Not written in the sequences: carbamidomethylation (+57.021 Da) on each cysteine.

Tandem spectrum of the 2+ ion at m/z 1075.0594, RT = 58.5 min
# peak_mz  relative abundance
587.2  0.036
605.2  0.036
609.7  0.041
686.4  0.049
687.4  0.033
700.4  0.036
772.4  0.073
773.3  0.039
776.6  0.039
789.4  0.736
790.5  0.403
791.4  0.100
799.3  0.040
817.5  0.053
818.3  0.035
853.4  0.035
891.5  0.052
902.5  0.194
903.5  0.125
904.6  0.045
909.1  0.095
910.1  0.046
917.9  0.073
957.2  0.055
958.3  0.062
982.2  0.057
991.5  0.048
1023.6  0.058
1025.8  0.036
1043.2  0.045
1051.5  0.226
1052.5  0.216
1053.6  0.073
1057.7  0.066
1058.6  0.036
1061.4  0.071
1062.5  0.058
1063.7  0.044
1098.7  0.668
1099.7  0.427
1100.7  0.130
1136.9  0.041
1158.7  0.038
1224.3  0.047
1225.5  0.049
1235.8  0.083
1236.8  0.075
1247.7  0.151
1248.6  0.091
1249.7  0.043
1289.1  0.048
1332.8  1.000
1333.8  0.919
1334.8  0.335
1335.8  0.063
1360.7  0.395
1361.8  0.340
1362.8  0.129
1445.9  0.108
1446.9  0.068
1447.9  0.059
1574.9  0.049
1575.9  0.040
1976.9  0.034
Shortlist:
#1 VSEQMELPHPVIPQLFER | secure
Modified residues: none; Calculated monoisotopic mass: 2148.1038 Da; Explained intensity: 73%; Protein match: Uncharacterized protein (Tb10.6k15.1200, Q38A53); Residues: 481-498; Precursor neutral mass: 2148.104 Da; Residues whose order the peaks leave open: E3-M5, P10-V11, P13-R18
Fragment assignments:
m/z 789.4: y6
m/z 902.5: y7
m/z 1098.7: y9
m/z 1235.8: y10
m/z 1332.8: y11
m/z 1445.9: y12
m/z 1574.9: y13
m/z 982.2: y16^2
m/z 1025.8: y17^2
m/z 817.5: b7
m/z 1051.5: b9
m/z 1247.7: b11
m/z 1360.7: b12
m/z 772.4: y6-17
m/z 686.4: b6-18
m/z 799.3: b7-18
m/z 1023.6: a9
m/z 773.3: y6-17 iso1
m/z 790.5: y6 iso1
m/z 818.3: b7 iso1
m/z 903.5: y7 iso1
m/z 1099.7: y9 iso1
m/z 1236.8: y10 iso1
m/z 1248.6: b11 iso1
m/z 1333.8: y11 iso1
m/z 1361.8: b12 iso1
m/z 1446.9: y12 iso1
m/z 1575.9: y13 iso1

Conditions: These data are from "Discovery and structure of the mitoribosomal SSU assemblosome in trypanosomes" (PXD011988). Organism(s): Trypanosoma brucei brucei TREU927. Recorded for this sample: strain: TREU927; material: affinity-purified mitoribosomal small subunit assembly intermediate. The protein sample was treated with trypsin for digestion. The mass spectrometer used for acquisition was LTQ Orbitrap Elite. Low-resolution MS/MS; allow 0.5 m/z on fragment masses.